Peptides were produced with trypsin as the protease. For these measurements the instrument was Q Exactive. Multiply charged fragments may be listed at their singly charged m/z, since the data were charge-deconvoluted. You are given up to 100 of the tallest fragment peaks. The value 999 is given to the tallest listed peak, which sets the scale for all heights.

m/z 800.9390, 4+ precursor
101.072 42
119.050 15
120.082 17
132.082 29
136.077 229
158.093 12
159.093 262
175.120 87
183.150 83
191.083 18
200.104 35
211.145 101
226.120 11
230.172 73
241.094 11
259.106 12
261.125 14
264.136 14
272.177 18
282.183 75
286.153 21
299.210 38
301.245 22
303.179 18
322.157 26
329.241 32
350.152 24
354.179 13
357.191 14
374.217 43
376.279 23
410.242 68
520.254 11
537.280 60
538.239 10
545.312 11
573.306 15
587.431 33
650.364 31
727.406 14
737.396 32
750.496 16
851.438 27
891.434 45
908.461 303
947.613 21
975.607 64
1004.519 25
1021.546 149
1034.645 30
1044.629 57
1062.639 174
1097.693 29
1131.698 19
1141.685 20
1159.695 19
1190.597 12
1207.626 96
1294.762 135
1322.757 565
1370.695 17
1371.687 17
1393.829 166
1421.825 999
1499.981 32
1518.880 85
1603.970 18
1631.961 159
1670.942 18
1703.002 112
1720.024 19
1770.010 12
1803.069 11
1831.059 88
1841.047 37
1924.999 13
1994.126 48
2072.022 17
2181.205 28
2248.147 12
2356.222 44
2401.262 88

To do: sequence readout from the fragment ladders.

The precursor m/z of 800.9390 at charge 4+ translates to a neutral mass of 3199.727 Da.

y series | from C-terminus | start H2O + H+ (19.018):
y1 175.120: +156.102 = R
y2 303.179: +128.059 = Q
y3 374.217: +71.038 = A
y4 537.280: +163.063 = Y
y5 650.364: +113.084 = L/I
y6 737.396: +87.032 = S
y7 851.438: +114.042 = N
y8 908.461: +57.023 = G
y9 1021.546: +113.085 = L/I
y10 1207.626: +186.080 = W
y11 1370.695: +163.069 = Y
Last y -> MH+ (whole peptide): 1830.04 = a gap of unknown composition

b series, N-terminal end first, starting from the mass of a proton (1.007):
b1 587.431: +586.424 = K(+229.16) with the terminal +229.16
b2 750.496: +163.065 = Y
b4 975.607: +225.111 = possibly P + Q
b5 1062.639: +87.032 = S
b6 1159.695: +97.056 = P
b7 1322.757: +163.062 = Y
b8 1421.825: +99.068 = V
b9 1518.880: +97.055 = P
b10 1631.961: +113.081 = L/I
b11 1703.002: +71.041 = A
b12 1831.059: +128.057 = Q
b13 1994.126: +163.067 = Y

What the steps support is [TMT6plex]-K[TMT6plex]Y(225.111 Da)SPYVPLAQYWLGNSLYAQR; they leave the rest open. Mass does not tell L from I, so L stands for either.

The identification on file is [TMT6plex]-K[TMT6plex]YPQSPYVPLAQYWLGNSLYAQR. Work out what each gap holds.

225.111 Da is PQ, whose residues add up to 225.111.
Its calculated mass is 3199.722 Da, and the precursor gives 3199.727.

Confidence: 0.99
Fragment ions:
* 101.072 = imm(Q)
* 136.077 = imm(Y)
* 158.093 = y_1-NH3
* 159.093 = imm(W)
* 175.120 = y_1
* 183.150 = int PL-CO
* 200.104 = int AQ
* 211.145 = int PL
* 226.120 = int PQ
* 230.172 = tag ion
* 241.094 = int GNS-H2O
* 259.106 = int GNS
* 261.125 = int YP
* 282.183 = int PLA
* 286.153 = y_2-NH3
* 303.179 = y_2
* 322.157 = int YW-CO
* 350.152 = int YW
* 357.191 = y_3-NH3
* 374.217 = y_3
* 410.242 = int PLAQ
* 520.254 = y_4-NH3
* 537.280 = y_4
* 573.306 = int PLAQY
* 587.431 = b_1
* 650.364 = y_5
* 737.396 = y_6
* 750.496 = b_2
* 851.438 = y_7
* 891.434 = y_8-NH3
* 908.461 = y_8
* 947.613 = a_4
* 975.607 = b_4
* 1004.519 = y_9-NH3
* 1021.546 = y_9
* 1034.645 = a_5
* 1044.629 = b_5-H2O
* 1062.639 = b_5
* 1131.698 = a_6
* 1141.685 = b_6-H2O
* 1159.695 = b_6
* 1190.597 = y_10-NH3
* 1207.626 = y_10
* 1294.762 = a_7
* 1322.757 = b_7
* 1370.695 = y_11
* 1371.687 = y_11+i
* 1393.829 = a_8
* 1421.825 = b_8
* 1518.880 = b_9
* 1603.970 = a_10
* 1631.961 = b_10
* 1703.002 = b_11
* 1803.069 = a_12
* 1831.059 = b_12
* 1994.126 = b_13